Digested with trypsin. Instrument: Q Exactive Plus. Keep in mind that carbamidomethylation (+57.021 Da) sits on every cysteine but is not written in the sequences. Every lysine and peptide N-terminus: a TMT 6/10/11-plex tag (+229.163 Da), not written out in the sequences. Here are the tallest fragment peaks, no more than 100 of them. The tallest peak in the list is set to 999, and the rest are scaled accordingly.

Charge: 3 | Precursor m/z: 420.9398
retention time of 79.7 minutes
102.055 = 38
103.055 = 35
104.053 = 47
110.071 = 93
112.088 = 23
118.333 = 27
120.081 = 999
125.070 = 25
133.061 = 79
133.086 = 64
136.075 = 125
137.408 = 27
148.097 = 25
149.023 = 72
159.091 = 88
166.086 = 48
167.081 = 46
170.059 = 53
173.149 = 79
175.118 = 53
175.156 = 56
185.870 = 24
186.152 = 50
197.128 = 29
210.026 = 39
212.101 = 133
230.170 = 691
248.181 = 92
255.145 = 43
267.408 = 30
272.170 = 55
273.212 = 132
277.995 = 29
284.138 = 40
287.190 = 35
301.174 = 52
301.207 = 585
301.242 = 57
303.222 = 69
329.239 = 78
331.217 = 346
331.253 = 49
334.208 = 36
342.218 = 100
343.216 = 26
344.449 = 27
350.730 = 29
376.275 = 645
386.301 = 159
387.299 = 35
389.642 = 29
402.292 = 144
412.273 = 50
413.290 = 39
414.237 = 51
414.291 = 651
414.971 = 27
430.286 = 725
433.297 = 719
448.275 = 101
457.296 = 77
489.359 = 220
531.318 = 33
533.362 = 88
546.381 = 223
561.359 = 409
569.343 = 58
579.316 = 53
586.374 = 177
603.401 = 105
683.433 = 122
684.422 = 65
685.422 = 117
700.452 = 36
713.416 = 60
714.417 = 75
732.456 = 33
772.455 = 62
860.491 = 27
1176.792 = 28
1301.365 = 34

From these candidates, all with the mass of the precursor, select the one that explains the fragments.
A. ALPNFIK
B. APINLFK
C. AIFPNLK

Selected: C, AIFPNLK. Per candidate, the matched b and y ions number 5 for A, 2 for B and 9 for C.

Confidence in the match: confident
Peak labels: 120.081 immonium F; 212.101 int PN; 230.170 tag ion; 273.212 a1; 301.207 b1; 342.218 y4-NH3²⁺; 350.730 y4²⁺; 376.275 y1; 414.291 b2; 489.359 y2; 533.362 a3; 561.359 b3; 586.374 y3-NH3; 603.401 y3; 683.433 y4-NH3; 700.452 y4; 772.455 b5